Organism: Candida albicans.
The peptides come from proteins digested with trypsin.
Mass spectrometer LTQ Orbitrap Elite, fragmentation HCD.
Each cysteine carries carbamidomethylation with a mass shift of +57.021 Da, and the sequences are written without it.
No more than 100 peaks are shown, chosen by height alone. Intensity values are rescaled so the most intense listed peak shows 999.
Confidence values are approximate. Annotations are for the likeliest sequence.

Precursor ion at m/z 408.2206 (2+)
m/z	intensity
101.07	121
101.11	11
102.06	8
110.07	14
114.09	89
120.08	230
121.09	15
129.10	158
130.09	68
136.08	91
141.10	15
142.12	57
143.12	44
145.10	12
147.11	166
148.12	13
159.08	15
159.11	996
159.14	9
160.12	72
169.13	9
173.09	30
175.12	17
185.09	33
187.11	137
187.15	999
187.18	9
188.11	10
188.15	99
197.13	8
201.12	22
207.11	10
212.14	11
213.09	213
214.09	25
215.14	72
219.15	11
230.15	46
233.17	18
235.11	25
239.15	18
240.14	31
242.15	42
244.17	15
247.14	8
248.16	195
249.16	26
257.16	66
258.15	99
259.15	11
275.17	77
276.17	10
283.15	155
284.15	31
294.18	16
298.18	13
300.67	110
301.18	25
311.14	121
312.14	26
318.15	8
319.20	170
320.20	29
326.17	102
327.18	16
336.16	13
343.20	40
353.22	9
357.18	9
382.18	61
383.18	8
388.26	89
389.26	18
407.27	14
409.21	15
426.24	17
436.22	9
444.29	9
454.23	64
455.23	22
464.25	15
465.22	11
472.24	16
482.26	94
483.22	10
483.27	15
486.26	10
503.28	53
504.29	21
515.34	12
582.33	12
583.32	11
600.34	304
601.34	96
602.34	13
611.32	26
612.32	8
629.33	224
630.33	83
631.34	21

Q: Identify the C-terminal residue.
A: K = lysine.

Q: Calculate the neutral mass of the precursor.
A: From (m/z − 1.00728) × 2 we get 814.427 Da.

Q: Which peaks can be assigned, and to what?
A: 147.11 -> y1 +K, 248.16 -> y2 +T, 319.20 -> y3 +A, 482.26 -> y4 +Y, 629.33 -> y5 +F, 187.11 -> b2 +SV, 129.10 -> y1-H2O, 130.09 -> y1-NH3, 230.15 -> y2-H2O, 464.25 -> y4-H2O, 611.32 -> y5-H2O, 159.11 -> a2, 145.10 -> internal-AT-CO, 173.09 -> internal-AT, 207.11 -> internal-YA-CO, 219.15 -> internal-VF-CO, 235.11 -> internal-YA, 247.14 -> internal-VF, 283.15 -> internal-FY-CO, 311.14 -> internal-FY, 318.15 -> internal-YAT-H2O, 336.16 -> internal-YAT, 382.18 -> internal-FYA, 101.11 -> K immonium, 120.08 -> F immonium, 136.08 -> Y immonium, 121.09 -> F immonium isotope, 148.12 -> y1 isotope, 160.12 -> a2 isotope, 188.11 -> b2 isotope, 249.16 -> y2 isotope, 284.15 -> internal-FY-CO isotope, 312.14 -> internal-FY isotope, 320.20 -> y3 isotope, 383.18 -> internal-FYA isotope, 483.27 -> y4 isotope, 612.32 -> y5-H2O isotope, 630.33 -> y5 isotope, 631.34 -> y5 2nd isotope

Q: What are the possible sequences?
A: SVFYATK, probability 99%